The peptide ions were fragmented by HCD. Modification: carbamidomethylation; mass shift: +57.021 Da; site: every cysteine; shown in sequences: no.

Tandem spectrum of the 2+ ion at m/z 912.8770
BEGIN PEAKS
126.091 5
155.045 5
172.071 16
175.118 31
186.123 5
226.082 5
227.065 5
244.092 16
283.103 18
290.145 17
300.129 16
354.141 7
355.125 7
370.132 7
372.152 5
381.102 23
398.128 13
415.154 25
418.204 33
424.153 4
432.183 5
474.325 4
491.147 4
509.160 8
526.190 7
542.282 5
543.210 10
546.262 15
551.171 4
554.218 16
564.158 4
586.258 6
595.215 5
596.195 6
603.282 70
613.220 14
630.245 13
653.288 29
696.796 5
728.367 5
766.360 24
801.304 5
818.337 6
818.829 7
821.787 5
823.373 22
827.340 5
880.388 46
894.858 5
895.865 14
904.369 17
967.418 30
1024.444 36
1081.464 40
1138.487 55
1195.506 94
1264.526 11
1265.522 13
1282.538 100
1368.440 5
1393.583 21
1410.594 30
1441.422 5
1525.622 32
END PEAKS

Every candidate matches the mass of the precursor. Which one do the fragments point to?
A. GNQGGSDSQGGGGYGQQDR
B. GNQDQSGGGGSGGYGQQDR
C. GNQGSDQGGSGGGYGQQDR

(B)
The b and y ions that match come to 12 for A, 22 for B and 16 for C.

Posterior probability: 0.99
Labelled peaks:
155.045	b2-17
172.071	b2
175.118	y1
244.092	int(QD)
283.103	b3-17
290.145	y2
300.129	b3
372.152	int(QDQ)
398.128	b4-17
415.154	b4
418.204	y3
526.190	b5-17
543.210	b5
546.262	y4
586.258	y5-17
603.282	y5
613.220	b6-17
630.245	b6
696.796	y15-18^2
801.304	b9
818.337	y17-18^2
818.829	y17-17^2
823.373	y7
827.340	y17^2
880.388	y8
904.369	parent-17^2
967.418	y9
1024.444	y10
1081.464	y11
1138.487	y12
1195.506	y13
1264.526	y14-18
1265.522	y14-17
1282.538	y14
1410.594	y15
1525.622	y16